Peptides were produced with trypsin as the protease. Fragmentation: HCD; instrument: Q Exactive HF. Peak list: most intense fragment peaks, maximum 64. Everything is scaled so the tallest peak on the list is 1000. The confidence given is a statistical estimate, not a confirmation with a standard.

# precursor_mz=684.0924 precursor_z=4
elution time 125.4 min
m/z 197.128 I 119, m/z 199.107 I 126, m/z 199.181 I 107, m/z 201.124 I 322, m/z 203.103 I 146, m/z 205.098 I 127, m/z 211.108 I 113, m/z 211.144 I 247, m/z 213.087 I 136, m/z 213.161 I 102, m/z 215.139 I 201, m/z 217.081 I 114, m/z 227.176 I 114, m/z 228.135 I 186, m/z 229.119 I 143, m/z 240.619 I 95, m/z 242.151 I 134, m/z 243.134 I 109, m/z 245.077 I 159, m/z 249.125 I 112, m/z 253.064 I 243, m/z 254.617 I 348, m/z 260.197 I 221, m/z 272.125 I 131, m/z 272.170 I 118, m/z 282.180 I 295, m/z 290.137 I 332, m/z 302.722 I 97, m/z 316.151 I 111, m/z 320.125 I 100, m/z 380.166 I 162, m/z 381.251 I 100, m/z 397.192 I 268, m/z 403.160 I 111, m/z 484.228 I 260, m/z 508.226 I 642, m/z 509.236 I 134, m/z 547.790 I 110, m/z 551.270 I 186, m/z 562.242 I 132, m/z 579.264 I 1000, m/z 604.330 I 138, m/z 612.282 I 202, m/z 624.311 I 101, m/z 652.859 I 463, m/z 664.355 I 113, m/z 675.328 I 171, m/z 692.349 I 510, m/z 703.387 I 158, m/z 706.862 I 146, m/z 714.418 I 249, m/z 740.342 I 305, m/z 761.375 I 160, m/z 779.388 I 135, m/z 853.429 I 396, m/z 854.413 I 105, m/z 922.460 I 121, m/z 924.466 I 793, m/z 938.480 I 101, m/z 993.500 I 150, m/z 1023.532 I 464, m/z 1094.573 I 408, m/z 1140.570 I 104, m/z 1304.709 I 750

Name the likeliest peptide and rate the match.
HGANQALSTEDGFTPLAVALQQGHDR
Confidence in the match: 0.99
Other contenders: -

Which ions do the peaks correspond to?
[(199.11, "int(TP)"), (201.12, "int(LS)"), (205.10, "int(GF)"), (211.14, "int(PL)"), (217.08, "int(ED-CO)"), (242.15, "int(LQ)"), (245.08, "int(ED)"), (249.13, "int(FT)"), (254.62, "b5++"), (282.18, "int(PLA)"), (290.14, "b6++"), (320.13, "int(DGF)"), (380.17, "b4"), (381.25, "int(PLAV)"), (484.23, "y4"), (508.23, "b5"), (547.79, "y10++"), (551.27, "a6"), (562.24, "b6-NH3"), (579.26, "b6"), (604.33, "y11++"), (612.28, "y5"), (652.86, "y12++"), (664.36, "a7"), (675.33, "b7-NH3"), (692.35, "b7"), (703.39, "y13++"), (740.34, "y6"), (761.38, "b8-H2O"), (779.39, "b8"), (853.43, "y7"), (924.47, "y8"), (1023.53, "y9"), (1094.57, "y10"), (1304.71, "y12")]

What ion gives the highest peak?
It is b6 at m/z 579.264: the first 6 residues (HGANQA), charge 1+.